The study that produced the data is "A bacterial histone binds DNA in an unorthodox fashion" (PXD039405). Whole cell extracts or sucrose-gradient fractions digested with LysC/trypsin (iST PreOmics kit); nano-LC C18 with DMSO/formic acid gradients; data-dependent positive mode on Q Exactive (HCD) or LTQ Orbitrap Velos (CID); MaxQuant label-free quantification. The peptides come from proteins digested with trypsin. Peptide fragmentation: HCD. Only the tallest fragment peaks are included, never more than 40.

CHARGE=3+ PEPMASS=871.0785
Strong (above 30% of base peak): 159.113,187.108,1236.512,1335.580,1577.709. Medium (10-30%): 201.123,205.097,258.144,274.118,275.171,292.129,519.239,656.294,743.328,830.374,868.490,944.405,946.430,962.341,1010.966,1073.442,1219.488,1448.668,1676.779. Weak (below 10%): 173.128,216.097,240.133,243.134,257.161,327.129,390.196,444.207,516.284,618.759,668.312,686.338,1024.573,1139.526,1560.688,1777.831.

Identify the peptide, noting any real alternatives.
{"SVFGSLENTVELVYENSSHEDQK": "99%"}

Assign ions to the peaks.
159.11 is a2, 1236.51 is y10, 187.11 is b2, 1335.58 is y11, 1577.71 is y13, 1073.44 is y9, 944.41 is y8, 1448.67 is y12, 292.13 is internal FGS, 205.10 is internal FG, 258.14 is y2-NH3, 656.29 is y5, 275.17 is y2, 946.43 is y16++, 830.37 is y7, 274.12 is internal FGS-H2O, 743.33 is y6, 519.24 is y4, 1676.78 is y14, 1010.97 is y17++, 201.12 is internal SL, 1219.49 is y10-NH3, 173.13 is internal SL-CO, 243.13 is internal LE, 257.16 is y2-H2O, 1139.53 is y20++, 1560.69 is y13-NH3, 444.21 is internal SLEN, 390.20 is y3, 216.10 is internal NT, 1777.83 is y15, 618.76 is y10++

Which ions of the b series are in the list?
b2.

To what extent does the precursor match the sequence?
Compared with the calculated m/z (871.0768), the error amounts to +2.0 ppm.

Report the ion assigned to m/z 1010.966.
m/z 1010.966 is labelled y17++, which refers to the last 17 residues (ENTVELVYENSSHEDQK), charge 2+.